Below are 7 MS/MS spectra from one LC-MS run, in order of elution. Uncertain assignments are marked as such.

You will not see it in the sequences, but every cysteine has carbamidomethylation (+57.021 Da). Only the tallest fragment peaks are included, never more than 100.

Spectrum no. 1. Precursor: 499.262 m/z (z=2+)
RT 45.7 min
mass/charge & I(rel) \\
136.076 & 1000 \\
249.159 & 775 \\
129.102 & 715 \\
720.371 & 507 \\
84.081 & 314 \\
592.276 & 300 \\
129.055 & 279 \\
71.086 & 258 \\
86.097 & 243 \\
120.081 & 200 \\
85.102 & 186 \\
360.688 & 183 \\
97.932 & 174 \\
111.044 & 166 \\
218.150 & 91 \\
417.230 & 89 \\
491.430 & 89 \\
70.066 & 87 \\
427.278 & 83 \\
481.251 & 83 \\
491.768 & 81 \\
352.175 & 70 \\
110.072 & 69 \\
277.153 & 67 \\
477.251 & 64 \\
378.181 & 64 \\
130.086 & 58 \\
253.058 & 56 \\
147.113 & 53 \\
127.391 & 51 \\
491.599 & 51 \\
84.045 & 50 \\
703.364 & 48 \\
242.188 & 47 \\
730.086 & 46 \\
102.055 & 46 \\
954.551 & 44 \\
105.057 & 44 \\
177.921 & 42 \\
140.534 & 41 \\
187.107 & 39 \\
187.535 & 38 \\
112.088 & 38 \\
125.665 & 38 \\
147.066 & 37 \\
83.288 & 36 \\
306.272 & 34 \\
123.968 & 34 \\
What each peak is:
- 147.113: y1
- 218.150: y2
- 378.181: y3
- 477.251: y4
- 592.276: y5
- 720.371: y6
- 360.688: y6++
- 417.230: y7++
- 277.153: b2
- 129.102: y1-H2O
- 130.086: y1-NH3
- 352.175: y6-NH3++
- 249.159: a2
- 242.188: int(LK)
- 84.081: imm K-NH3
- 86.097: imm L/I
- 136.076: imm Y
Call: YLKDVCAK with an M+1 precursor (prob. 0.99)
Mods: only the fixed ones
Elemental formula: C44H73N11O13S
Protein: Large ribosomal subunit protein uL22 (NEMVEDRAFT_v1g162224, A7RSF0)
Taxon: Nematostella vectensis
Order taken from the database: none

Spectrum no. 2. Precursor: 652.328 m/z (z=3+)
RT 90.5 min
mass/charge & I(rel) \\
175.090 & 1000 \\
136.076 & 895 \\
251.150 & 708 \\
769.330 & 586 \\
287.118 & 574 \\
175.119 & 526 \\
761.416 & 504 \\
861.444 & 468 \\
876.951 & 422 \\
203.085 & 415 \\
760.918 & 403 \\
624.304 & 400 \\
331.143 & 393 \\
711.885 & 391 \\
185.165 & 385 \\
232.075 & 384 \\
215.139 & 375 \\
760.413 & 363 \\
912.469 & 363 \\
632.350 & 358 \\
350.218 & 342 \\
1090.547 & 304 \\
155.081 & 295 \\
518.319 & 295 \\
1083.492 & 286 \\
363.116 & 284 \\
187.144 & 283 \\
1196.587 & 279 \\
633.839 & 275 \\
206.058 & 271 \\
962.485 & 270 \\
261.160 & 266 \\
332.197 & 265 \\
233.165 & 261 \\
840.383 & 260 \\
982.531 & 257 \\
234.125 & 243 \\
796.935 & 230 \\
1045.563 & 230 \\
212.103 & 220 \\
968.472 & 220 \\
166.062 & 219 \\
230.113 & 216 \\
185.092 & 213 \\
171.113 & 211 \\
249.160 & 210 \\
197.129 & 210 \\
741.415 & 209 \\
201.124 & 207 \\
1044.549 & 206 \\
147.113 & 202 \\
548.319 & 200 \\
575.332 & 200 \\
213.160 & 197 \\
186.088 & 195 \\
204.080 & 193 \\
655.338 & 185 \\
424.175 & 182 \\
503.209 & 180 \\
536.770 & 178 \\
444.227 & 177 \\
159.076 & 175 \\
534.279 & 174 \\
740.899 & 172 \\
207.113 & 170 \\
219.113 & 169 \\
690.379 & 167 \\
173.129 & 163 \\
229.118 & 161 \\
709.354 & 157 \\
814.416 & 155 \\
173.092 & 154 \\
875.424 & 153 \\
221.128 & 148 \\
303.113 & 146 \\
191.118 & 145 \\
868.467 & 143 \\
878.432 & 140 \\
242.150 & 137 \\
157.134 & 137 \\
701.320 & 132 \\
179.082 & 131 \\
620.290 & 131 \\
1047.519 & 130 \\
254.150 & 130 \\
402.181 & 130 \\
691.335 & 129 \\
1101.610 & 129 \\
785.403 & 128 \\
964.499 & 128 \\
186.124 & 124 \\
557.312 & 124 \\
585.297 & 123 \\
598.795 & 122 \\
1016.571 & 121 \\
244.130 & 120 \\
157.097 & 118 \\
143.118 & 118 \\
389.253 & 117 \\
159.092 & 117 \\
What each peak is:
- 287.118: y2
- 424.175: y3
- 840.383: y7
- 968.472: y8
- 1083.492: y9
- 1196.587: y10
- 598.795: y10++
- 655.338: y11++
- 711.885: y12++
- 761.416: y13++
- 796.935: y14++
- 876.951: y15++
- 912.469: y16++
- 203.085: b2
- 363.116: b3
- 633.839: b12-NH3++
- 175.090: a2
- 303.113: int(ACA)
- 331.143: int(CAV)
- 402.181: int(ACAV)
- 444.227: int(CAVL)
- 620.290: int(PTFHH)
Call: MACAVLLLDKAPTFHHM (prob. 0.99)
Mods: only the fixed ones
Elemental formula: C87H139N23O22S3
Protein: Vitellogenin (NEMVEDRAFT_v1g205229, A7S177)
Taxon: Nematostella vectensis
Order taken from the database: A11-F14, H16-M17

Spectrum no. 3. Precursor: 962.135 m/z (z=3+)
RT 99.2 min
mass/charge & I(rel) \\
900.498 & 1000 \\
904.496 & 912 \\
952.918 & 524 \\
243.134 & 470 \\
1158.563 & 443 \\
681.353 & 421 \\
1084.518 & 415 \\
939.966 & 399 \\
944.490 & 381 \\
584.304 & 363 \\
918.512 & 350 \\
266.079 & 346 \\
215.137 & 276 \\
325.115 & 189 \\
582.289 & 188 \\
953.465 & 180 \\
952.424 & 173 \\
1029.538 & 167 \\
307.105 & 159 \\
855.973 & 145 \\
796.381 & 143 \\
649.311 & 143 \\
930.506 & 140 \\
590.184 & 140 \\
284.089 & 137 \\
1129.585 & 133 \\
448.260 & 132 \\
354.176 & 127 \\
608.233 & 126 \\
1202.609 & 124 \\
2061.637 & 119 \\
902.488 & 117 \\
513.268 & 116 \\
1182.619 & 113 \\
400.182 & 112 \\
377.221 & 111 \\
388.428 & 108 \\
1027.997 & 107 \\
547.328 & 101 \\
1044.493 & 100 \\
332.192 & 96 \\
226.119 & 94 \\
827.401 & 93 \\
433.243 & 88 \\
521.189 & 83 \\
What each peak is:
- 377.221: y3
- 547.328: y5
- 900.498: y8
- 1029.538: y9
- 243.134: b2
- 1182.619: b10
- 215.137: a2
- 354.176: int(PQQ)
Call: ELLESNFHIVGDDGQAEEPQQGIMVK with an M+1 precursor (prob. 0.85) / something unlisted (prob. 0.15)
Mods: none
Elemental formula: C124H195N33O44S
Protein: PAT complex subunit CCDC47 (NEMVEDRAFT_v1g203929, A7RYA4)
Taxon: Nematostella vectensis
Order taken from the database: E1-L2, L3-V10, G11-E17, P19-Q21, G22-I23, M24-K26

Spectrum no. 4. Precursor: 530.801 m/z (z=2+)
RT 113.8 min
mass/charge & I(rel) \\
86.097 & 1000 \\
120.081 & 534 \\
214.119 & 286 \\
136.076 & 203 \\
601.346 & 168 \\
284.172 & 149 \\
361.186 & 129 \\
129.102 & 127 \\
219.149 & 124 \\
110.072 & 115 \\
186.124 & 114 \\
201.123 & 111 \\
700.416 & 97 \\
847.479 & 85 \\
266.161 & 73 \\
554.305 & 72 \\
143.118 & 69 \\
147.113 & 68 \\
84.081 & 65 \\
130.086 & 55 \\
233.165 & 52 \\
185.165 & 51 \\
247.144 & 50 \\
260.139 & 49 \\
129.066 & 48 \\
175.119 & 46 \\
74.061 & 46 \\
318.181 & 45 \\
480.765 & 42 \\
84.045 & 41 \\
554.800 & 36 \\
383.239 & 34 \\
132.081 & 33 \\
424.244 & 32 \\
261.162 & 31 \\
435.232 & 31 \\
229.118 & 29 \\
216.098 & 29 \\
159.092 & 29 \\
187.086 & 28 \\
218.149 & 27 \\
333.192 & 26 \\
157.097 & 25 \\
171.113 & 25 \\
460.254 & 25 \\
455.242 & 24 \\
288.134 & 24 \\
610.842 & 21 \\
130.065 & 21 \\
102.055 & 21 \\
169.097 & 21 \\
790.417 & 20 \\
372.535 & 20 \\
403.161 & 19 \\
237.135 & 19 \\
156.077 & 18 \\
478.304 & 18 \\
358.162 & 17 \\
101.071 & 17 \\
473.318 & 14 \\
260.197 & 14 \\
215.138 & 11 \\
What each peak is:
- 147.113: y1
- 284.172: y2
- 383.239: y3
- 601.346: y5
- 700.416: y6
- 847.479: y7
- 424.244: y7++
- 214.119: b2
- 361.186: b3
- 460.254: b4
- 129.102: y1-H2O
- 130.086: y1-NH3
- 266.161: y2-H2O
- 186.124: a2
- 333.192: a3
- 143.118: int(VA-CO)
- 171.113: int(VA)
- 219.149: int(FV-CO)
- 237.135: int(VH)
- 247.144: int(FV)
- 318.181: int(FVA)
- 455.242: int(AFVH)
- 84.081: imm K-NH3
- 86.097: imm L/I
- 110.072: imm H
- 120.081: imm F
Call: [Carbamyl]-GIFVAFVHK (prob. 0.85) / something unlisted (prob. 0.15)
Mods: carbamylation on the N-terminus
Elemental formula: C52H77N13O11
Protein: PDZ domain-containing protein (NEMVEDRAFT_v1g101975, A7S2D9)
Taxon: Nematostella vectensis
Order taken from the database: G1-I2, A5-F6

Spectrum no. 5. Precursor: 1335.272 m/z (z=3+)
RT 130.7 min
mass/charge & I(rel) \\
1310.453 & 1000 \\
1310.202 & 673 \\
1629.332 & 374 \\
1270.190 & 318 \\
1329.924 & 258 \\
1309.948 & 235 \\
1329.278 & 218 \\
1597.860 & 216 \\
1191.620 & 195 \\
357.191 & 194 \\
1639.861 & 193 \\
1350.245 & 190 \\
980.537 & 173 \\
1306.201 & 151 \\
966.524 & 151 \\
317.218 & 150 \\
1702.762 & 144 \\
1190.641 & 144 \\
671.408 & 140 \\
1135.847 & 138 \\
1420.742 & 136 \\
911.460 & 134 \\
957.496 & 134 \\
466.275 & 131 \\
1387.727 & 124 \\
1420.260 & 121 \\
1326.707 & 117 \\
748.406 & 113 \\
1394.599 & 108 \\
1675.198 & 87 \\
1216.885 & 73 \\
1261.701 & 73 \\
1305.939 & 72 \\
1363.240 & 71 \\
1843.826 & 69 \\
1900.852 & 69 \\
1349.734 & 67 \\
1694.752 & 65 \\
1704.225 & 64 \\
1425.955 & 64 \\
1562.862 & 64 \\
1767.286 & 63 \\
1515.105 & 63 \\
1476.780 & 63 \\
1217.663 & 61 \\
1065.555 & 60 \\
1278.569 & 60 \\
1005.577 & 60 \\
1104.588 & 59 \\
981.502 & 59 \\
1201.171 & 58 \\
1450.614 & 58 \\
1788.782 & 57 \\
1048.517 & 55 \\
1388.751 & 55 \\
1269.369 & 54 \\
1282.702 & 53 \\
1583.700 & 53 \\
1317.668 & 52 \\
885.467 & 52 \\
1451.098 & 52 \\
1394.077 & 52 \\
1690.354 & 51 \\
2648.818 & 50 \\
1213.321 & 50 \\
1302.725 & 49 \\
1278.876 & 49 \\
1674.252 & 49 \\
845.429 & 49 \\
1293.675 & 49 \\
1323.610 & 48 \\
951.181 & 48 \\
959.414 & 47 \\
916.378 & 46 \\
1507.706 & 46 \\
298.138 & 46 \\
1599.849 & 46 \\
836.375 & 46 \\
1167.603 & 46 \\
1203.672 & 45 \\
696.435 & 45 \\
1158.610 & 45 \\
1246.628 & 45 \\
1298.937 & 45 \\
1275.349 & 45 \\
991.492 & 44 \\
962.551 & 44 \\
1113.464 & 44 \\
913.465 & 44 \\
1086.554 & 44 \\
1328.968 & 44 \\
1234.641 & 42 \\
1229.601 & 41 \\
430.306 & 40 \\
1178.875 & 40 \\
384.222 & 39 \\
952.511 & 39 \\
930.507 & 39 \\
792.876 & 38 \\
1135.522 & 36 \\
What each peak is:
- 317.218: y3
- 430.306: y4
- 748.406: y7
- 911.460: y8
- 1048.517: y9
- 1583.700: y14
- 959.414: y17++
- 1674.252: y30++
- 1702.762: y31++
- 1767.286: y32++
- 357.191: b3
- 991.492: b9
- 1104.588: b10
- 1217.663: b11
- 1562.862: b14
- 1843.826: b33++
- 1086.554: b10-H2O
- 1328.968: precursor-H2O+++
- 1329.278: precursor-NH3+++
Call: LGWIEGPTHLLTMLSESGYSCSGGCFNHYTGCIIGK with an M+1 precursor (prob. 0.60) / LGWIEGPTHLLTMLSESGYSCSGGCFN[Deamidated]HYTGCIIGK (prob. 0.20) / something unlisted (prob. 0.20)
Either deamidation, or the instrument picked a heavier isotope.

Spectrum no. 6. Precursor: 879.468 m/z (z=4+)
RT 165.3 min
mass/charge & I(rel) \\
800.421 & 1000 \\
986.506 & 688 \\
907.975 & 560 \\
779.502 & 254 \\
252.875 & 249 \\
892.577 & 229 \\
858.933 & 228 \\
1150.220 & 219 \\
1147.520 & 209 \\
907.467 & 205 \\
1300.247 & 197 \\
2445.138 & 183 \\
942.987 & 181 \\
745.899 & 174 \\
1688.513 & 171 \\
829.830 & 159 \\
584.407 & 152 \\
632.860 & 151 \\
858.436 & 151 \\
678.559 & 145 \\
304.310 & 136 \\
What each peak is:
- 800.421: y13++
- 907.467: y15++
- 942.987: y16++
- 986.506: y17++
- 779.502: b8
- 892.577: b9
- 907.975: y15++ iso1
Call: IPVVSVIAIMGTTEESAVDPLTDILELRNEMR with an M+3 precursor (prob. 0.60) / something unlisted (prob. 0.40)

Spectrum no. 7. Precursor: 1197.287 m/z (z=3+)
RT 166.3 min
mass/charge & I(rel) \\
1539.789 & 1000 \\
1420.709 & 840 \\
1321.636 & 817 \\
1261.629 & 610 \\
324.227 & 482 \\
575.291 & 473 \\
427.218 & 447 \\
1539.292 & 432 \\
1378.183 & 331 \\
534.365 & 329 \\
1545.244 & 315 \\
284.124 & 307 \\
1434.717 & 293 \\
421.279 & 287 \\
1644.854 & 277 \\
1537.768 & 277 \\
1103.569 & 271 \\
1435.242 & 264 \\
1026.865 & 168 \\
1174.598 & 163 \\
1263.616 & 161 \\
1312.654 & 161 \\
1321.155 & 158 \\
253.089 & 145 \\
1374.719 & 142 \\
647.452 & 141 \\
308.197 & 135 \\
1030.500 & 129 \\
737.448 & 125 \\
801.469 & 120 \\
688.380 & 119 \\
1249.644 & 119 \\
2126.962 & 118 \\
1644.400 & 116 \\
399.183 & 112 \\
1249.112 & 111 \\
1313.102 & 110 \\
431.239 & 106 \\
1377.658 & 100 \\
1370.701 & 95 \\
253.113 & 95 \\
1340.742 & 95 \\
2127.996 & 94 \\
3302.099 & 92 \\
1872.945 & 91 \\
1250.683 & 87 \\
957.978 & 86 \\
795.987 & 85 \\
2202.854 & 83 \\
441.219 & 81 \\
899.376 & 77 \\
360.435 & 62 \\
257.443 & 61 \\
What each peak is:
- 431.239: y3
- 575.291: y5
- 688.380: y6
- 801.469: y7
- 1103.569: y10
- 1174.598: y11
- 1261.629: y12
- 1374.719: y13
- 1537.768: y14
- 2127.996: y19
- 1321.636: y25++
- 1378.183: y26++
- 1434.717: y27++
- 1539.789: y29++
- 1644.854: y31++
- 399.183: b4
- 1313.102: y25-NH3++
- 284.124: b3-H2O
- 308.197: int(PLP)
- 324.227: int(LPI)
- 421.279: int(PLPI)
- 534.365: int(PLPIL)
- 647.452: int(PLPILI)
Call: DSVPLPILIGSGVTLSN[Deamidated]MEQYLSANGMIIGSHFK (prob. 0.65) / DSVPLPILIGSGVTLSNMEQ[Deamidated]YLSANGMIIGSHFK (prob. 0.10) / DSVPLPILIGSGVTLSNMEQYLSANGMIIGSHFK with an M+1 precursor (prob. 0.10)
Either deamidation, or the instrument picked a heavier isotope.
Protein: Uncharacterized protein (NEMVEDRAFT_v1g175458, A7SXZ2)
Taxon: Nematostella vectensis

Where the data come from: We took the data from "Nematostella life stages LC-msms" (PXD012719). The sample was taken from Nematostella vectensis. The peptides result from digestion with trypsin. The peptide ions were fragmented by HCD; the mass spectrometer was Q Exactive.